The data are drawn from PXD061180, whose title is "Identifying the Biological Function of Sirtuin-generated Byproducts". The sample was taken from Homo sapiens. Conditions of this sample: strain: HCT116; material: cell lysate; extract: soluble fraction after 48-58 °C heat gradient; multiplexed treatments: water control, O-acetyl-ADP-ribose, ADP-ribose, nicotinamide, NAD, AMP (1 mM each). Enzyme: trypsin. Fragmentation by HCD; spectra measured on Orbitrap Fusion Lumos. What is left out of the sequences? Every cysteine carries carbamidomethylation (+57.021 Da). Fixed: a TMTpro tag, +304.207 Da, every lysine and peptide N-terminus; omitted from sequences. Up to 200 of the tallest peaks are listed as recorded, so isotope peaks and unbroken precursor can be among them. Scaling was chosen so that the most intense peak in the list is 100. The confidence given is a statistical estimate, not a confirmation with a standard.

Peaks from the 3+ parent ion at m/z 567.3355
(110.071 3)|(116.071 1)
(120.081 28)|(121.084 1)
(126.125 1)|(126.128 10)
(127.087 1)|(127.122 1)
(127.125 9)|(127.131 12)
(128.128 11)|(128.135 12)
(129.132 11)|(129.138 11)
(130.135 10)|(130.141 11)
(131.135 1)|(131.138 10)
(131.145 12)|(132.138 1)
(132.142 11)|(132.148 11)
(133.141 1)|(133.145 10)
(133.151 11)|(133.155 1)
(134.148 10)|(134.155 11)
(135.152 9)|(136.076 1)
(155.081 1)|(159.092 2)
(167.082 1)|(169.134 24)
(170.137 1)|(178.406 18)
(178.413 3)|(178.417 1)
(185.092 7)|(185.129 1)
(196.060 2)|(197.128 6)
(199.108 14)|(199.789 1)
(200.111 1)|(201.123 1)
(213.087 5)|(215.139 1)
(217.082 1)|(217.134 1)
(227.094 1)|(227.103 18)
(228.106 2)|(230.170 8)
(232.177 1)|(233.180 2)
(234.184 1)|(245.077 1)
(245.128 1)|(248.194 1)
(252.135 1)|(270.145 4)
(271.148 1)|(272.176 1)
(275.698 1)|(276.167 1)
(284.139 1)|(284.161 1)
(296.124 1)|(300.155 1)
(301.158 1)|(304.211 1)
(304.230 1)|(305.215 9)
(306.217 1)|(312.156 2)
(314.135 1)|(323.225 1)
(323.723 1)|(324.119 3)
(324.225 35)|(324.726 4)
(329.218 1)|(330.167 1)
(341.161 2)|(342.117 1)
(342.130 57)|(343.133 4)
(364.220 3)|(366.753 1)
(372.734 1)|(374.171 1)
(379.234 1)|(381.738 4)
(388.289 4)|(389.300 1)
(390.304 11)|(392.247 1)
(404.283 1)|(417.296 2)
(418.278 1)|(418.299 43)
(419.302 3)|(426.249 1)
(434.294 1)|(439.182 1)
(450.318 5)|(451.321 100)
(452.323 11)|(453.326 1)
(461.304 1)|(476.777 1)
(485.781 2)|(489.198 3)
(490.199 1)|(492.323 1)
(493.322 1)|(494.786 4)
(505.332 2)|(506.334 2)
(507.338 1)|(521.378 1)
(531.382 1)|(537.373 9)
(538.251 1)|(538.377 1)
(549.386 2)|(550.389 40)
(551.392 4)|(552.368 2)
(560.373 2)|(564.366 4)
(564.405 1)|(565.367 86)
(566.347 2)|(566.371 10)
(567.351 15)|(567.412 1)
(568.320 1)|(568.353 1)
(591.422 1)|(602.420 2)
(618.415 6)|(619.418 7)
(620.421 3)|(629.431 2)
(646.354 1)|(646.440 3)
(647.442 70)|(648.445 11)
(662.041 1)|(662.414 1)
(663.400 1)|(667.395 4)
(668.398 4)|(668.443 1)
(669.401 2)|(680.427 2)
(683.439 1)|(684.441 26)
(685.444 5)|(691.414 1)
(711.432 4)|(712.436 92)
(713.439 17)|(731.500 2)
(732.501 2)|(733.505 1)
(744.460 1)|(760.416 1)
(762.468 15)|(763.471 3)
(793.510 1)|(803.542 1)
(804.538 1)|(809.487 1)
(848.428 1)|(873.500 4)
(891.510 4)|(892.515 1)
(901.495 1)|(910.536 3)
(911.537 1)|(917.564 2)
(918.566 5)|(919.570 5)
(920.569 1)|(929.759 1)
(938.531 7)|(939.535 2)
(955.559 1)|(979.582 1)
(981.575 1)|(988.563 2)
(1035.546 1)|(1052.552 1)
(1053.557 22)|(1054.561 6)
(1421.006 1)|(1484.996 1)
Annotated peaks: 120.081 (Imm-F); 121.084 (Imm-F iso1); 126.125 (reporter ion); 126.128 (reporter ion); 127.122 (reporter ion); 127.125 (reporter ion); 127.131 (reporter ion); 128.128 (reporter ion); 128.135 (reporter ion); 129.132 (reporter ion); 129.138 (reporter ion); 130.135 (reporter ion); 130.141 (reporter ion); 131.135 (reporter ion); 131.138 (reporter ion); 131.145 (reporter ion); 132.138 (reporter ion); 132.142 (reporter ion); 132.148 (reporter ion); 133.141 (reporter ion); 133.145 (reporter ion); 133.151 (reporter ion); 133.155 (reporter ion); 134.148 (reporter ion); 134.155 (reporter ion); 135.152 (reporter ion); 169.134 (internal-PV-CO); 170.137 (internal-PV-CO iso1); 185.092 (internal-DP-CO); 197.128 (internal-PV); 199.108 (internal-PE-CO); 200.111 (internal-PE-CO iso1); 213.087 (internal-DP); 217.082 (internal-ED-CO); 217.134 (internal-FP-CO); 227.103 (internal-PE); 228.106 (internal-PE iso1); 245.077 (internal-ED); 245.128 (internal-FP); 275.698 (y2++); 305.215 (tag ion); 306.217 (tag ion iso1); 312.156 (internal-DPV); 324.119 (internal-PED-H2O); 324.225 (y3++); 324.726 (y3++ iso1); 342.130 (internal-PED); 343.133 (internal-PED iso1); 372.734 (y4-H2O++); 374.171 (internal-FPE); 381.738 (y4++); 390.304 (a1+); 418.299 (b1+); 419.302 (b1+ iso1); 434.294 (y1-NH3+); 439.182 (internal-PEDP); 451.321 (y1+); 452.323 (y1+ iso1); 453.326 (y1+ iso2); 485.781 (y6-H2O++); 489.198 (internal-FPED); 490.199 (internal-FPED iso1); 494.786 (y6++); 537.373 (a2+); 538.251 (internal-PEDPV); 538.377 (a2+ iso1); 550.389 (y2+); 551.392 (y2+ iso1); 565.367 (b2+); 566.371 (b2+ iso1); 629.431 (y3-H2O+); 647.442 (y3+); 648.445 (y3+ iso1); 684.441 (a3+); 685.444 (a3+ iso1); 712.436 (b3+); 713.439 (b3+ iso1); 744.460 (y4-H2O+); 762.468 (y4+); 763.471 (y4+ iso1); 809.487 (b4+); 873.500 (y5-H2O+); 891.510 (y5+); 892.515 (y5+ iso1); 910.536 (a5+); 911.537 (a5+ iso1); 938.531 (b5+); 939.535 (b5+ iso1); 988.563 (y6+); 1035.546 (b6-H2O+); 1053.557 (b6+); 1054.561 (b6+ iso1)
Potential peptides:
  LFFPEDPVK (99%)
Share of listed intensity explained: 84%
Bonds covered: 8 of 8
Taxon: Homo sapiens
Precursor neutral mass: 1698.985 Da
Residues whose order the peaks leave open: none